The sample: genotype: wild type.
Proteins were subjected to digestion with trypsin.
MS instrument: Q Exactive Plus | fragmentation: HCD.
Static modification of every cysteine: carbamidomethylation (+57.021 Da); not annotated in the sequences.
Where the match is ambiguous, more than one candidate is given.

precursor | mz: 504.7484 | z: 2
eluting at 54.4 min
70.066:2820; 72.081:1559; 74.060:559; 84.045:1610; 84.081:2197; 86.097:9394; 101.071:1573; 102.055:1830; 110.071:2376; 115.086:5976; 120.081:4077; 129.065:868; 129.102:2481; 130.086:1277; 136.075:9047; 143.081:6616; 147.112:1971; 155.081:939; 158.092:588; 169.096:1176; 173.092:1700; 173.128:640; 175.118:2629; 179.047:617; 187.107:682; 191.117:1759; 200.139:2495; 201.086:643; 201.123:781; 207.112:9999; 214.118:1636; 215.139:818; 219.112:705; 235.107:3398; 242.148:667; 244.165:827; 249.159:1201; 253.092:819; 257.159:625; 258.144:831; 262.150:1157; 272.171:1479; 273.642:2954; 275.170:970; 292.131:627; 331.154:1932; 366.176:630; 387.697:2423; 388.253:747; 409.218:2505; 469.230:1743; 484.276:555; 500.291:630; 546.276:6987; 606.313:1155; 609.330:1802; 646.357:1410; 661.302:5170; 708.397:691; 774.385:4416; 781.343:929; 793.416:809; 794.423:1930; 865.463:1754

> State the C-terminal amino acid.
R, that is, arginine.

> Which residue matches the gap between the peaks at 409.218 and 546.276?
With a residue mass of 137.059, histidine (H) matches the gap of 137.058.

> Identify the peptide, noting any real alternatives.
AYLDHFSR 99%

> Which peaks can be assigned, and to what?
175.12 = y1, 262.15 = y2, 409.22 = y3, 546.28 = y4, 273.64 = y4 2+, 661.30 = y5, 331.15 = y5 2+, 774.39 = y6, 387.70 = y6 2+, 469.23 = y7 2+, 235.11 = b2, 158.09 = y1-NH3, 207.11 = a2, 253.09 = int. DH, 366.18 = int. LDH, 86.10 = imm L/I, 110.07 = imm H, 120.08 = imm F, 136.08 = imm Y

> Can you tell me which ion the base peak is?
m/z 207.112, ion a2, the first 2 residues (AY), charge 1+, minus CO.

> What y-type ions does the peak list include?
y1, y2, y3, y4, y5, y6 and y7.

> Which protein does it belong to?
Inactive hydroxysteroid dehydrogenase-like protein 1 (Hsdl1, Q8BTX9), residues 223 to 230.